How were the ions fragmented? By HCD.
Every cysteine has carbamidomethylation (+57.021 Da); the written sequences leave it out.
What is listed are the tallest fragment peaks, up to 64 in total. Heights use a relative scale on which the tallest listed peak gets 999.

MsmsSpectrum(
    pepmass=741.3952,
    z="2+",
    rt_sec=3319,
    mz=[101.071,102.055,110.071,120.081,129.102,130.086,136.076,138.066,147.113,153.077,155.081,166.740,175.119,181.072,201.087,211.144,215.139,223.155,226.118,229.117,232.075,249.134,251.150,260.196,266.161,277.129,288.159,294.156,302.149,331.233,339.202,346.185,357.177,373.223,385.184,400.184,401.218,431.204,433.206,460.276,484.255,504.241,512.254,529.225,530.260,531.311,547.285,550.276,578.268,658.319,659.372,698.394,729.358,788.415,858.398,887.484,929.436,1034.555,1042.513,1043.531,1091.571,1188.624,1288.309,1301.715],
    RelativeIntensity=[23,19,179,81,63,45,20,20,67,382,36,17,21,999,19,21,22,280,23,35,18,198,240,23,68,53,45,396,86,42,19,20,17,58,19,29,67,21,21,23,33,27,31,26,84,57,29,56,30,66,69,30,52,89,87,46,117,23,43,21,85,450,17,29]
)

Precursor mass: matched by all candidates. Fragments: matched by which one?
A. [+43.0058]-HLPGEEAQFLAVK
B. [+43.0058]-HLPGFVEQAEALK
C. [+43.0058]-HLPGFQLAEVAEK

Result: B, [+43.0058]-HLPGFVEQAEALK. Matched b and y ions by option: 7 for A, 14 for B and 8 for C.

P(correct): 99%
Peaks accounted for:
181.072 b1
1188.624 y11
294.156 b2
153.077 a1
110.071 immonium H
788.415 y7
302.149 int. PGF
1091.571 y10
530.260 int. PGFVE
120.081 immonium F
659.372 y6
266.161 a2
401.218 int. PGFV
147.113 y1
658.319 int. PGFVEQ
129.102 y1-18
531.311 y5
887.484 y8
130.086 y1-17
331.233 y3
155.081 int. PG
229.117 int. VE
400.184 int. QAEA
1301.715 y12
504.241 int. FVEQ
460.276 y4
1034.555 y9
260.196 y2
101.071 immonium Q
211.144 int. LP
433.206 int. GFVE
201.087 int. AE
102.055 immonium E
357.177 int. VEQ